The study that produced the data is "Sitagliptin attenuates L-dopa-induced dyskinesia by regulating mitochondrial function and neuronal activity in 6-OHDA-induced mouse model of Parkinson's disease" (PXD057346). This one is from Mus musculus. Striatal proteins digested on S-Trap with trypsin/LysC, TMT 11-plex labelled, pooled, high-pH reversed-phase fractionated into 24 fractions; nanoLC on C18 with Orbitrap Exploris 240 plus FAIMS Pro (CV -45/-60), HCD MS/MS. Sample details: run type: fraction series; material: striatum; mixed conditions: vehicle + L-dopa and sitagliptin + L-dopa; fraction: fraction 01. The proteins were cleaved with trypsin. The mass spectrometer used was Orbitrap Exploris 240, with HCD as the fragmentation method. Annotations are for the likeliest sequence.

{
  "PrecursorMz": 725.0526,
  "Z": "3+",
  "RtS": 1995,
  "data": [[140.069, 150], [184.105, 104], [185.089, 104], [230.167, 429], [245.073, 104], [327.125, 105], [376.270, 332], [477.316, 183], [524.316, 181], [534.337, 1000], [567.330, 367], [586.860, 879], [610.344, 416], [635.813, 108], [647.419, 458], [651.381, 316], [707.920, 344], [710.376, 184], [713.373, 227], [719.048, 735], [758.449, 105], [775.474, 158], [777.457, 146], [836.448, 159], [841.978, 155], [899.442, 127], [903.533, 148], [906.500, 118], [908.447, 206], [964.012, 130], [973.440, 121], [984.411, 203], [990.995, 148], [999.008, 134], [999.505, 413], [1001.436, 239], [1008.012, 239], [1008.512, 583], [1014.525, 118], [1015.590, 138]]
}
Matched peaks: 230.17 is tag ion; 245.07 is internal-DE; 327.13 is b3-H2O; 376.27 is y1; 477.32 is y2; 534.34 is y3; 586.86 is y8++; 610.34 is y13+++; 635.81 is b10++; 647.42 is y4; 651.38 is y9++; 707.92 is y10++; 719.05 is precursor-H2O+++; 758.45 is y5-NH3; 775.47 is y5; 777.46 is y11-NH3++; 841.98 is y12-NH3++; 899.44 is b15++; 903.53 is y6; 906.50 is y13-NH3++; 964.01 is y14-NH3++; 973.44 is a8; 984.41 is b8-NH3; 1001.44 is b8; 1014.53 is y15-NH3++
Proposed sequence: QTDEERLELRQQIGTK(tmt)
Probability: 99%
Modified residues: a TMT 6/10/11-plex tag on K16
Chemical formula: C88[13C]4H158N27[15N]O32
Monoisotopic mass: 2172.1701 Da
Matched intensity: 68%